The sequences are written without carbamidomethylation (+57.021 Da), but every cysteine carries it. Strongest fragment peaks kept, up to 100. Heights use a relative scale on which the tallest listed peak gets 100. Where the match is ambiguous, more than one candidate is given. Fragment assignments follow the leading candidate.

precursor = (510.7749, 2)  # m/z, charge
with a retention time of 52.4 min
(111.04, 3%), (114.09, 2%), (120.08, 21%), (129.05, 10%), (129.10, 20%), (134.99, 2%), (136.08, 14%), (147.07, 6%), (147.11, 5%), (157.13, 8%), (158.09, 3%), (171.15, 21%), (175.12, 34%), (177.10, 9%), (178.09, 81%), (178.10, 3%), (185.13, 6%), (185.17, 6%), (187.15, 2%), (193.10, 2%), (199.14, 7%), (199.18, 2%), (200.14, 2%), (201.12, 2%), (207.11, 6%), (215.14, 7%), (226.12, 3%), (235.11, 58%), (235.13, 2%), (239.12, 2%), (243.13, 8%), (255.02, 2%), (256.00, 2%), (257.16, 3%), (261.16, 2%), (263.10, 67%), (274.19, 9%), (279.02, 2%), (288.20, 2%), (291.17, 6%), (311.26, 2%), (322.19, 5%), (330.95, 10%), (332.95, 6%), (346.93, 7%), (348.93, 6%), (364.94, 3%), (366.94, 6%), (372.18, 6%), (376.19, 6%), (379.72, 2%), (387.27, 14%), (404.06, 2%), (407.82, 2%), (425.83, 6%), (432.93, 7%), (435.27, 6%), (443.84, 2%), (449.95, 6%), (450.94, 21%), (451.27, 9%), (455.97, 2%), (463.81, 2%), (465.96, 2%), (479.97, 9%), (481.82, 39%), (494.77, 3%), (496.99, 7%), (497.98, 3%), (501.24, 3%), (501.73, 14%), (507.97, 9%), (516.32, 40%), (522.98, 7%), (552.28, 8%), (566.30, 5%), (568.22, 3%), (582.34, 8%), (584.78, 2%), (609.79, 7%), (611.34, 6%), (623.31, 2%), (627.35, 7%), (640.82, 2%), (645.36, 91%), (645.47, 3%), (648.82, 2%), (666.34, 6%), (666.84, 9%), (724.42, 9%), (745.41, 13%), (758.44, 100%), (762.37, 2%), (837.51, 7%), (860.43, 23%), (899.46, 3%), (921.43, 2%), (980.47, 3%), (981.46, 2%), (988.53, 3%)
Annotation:
136.08: immonium Y
158.09: y1-NH3
175.12: y1
215.14: int. LE-CO
235.11: a2
243.13: int. LE
257.16: y2-NH3
263.10: b2
274.19: y2
372.18: int. LEE
376.19: b3
379.72: y6++
387.27: y3
516.32: y4
627.35: y5-H2O
645.36: y5
758.44: y6
Peptide candidates:
- (+42.01)-GYLEELVR 99%
Formula: C46H73N11O15
Calculated mass: 1019.5288 Da
Precursor error: +6.3 ppm
Bond coverage: 6 of 7
Species: Homo sapiens
Observed mass: 1019.535 Da

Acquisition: The sample material stems from Homo sapiens. For digestion, trypsin was used. Fragmentation: HCD.